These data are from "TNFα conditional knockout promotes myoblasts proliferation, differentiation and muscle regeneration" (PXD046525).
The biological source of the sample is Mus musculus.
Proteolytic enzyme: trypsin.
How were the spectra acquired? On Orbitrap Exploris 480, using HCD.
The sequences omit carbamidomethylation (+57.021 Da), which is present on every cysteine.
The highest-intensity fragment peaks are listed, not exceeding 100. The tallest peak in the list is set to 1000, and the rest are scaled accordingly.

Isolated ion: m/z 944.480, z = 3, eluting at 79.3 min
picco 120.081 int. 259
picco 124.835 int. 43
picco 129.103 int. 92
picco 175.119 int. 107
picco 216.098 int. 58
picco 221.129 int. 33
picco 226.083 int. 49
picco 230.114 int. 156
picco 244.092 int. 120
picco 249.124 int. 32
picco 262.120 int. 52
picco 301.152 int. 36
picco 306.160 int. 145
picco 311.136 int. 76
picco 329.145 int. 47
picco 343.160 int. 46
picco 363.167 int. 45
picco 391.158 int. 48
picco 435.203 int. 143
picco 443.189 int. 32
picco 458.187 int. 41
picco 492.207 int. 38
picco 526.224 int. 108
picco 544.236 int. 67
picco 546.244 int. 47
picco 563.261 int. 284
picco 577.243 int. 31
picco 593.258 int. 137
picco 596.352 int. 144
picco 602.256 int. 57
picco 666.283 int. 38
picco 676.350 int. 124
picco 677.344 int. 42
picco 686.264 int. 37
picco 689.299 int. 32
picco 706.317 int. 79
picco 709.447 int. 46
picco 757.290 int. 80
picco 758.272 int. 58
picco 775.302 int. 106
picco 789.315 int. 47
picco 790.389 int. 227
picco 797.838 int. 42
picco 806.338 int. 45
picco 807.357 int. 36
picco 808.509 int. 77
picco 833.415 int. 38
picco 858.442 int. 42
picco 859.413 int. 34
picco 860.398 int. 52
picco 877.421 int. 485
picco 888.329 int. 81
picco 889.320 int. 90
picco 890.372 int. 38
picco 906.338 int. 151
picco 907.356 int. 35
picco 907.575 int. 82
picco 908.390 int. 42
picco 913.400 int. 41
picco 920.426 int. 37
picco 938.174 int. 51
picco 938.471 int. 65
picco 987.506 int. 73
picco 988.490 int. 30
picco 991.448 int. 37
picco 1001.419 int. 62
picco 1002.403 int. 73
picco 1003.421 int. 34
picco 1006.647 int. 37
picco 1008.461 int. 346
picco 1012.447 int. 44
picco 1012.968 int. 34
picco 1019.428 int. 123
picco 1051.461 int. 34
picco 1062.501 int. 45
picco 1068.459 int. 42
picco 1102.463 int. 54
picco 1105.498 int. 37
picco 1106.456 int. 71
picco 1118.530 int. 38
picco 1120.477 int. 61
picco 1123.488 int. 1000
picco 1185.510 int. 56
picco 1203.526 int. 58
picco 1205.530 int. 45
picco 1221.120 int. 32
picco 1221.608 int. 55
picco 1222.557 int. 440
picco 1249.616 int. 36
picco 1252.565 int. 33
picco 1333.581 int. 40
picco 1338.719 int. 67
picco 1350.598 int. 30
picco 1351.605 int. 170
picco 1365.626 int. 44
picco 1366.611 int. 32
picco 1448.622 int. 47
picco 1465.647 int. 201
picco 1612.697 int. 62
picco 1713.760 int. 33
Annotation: 175.119 (y1), 596.352 (y6), 709.447 (y7), 808.509 (y8), 907.575 (y9), 1006.647 (y10), 1338.719 (y13), 987.506 (y18^2+), 1221.120 (y22^2+), 1249.616 (y23^2+), 858.442 (b8), 1365.626 (b12), 913.400 (b16^2+), 1012.447 (b18^2+), 1118.530 (b20^2+), 938.471 (prec-18^3+)
Candidate peptides: {"GYLGPEQLPDCLKGCDVVVIPAGVPR and a sodium ion in place of a proton (+21.982 Da), position not fixed by the fragments": 0.40}
Measured neutral mass: 2830.418 Da